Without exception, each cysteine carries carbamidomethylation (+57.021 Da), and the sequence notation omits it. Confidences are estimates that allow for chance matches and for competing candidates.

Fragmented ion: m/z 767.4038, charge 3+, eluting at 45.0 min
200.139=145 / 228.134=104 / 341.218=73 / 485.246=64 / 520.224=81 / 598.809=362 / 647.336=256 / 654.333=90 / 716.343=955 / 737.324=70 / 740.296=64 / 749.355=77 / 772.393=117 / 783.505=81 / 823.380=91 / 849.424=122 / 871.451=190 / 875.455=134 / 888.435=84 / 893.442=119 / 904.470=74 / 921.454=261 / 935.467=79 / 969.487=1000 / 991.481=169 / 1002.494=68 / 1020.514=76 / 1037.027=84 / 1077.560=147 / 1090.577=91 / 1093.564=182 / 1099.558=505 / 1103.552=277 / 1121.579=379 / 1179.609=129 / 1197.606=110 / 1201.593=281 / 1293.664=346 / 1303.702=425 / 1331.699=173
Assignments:
  520.224 y4
  716.343 y6 +PV
  969.487 y9 +PGV
  485.246 y9^2
  1179.609 y11 +PL
  888.435 y17^2
  1037.027 y20^2 +LLA
  1093.564 y21^2 +I
  228.134 b2 +NI
  341.218 b3 +L
  921.454 b9
  1020.514 b10 +V
  1121.579 b11 +T
  1331.699 b13 +PL
  1103.552 b11-18
  1201.593 b12-17
  200.139 a2
Peptide: NILLATGSEVTPLPGVPVDEEK, carrying a sodium ion in place of a proton (+21.982 Da) at an undetermined site
Confidence: 0.40
Not ruled out: other (0.60)
Observed mass: 2299.190 Da

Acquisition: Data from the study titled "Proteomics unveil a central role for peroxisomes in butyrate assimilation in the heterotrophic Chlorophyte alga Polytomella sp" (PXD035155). The sample was sourced from Polytomella sp. SAG 198.80. Recorded for this sample: strain: SAG 198.80; material: cells; medium: HBP medium with butyrate (1 gC/L); time: exponential growth phase. Protease: trypsin. The instrument used was Q Exactive HF.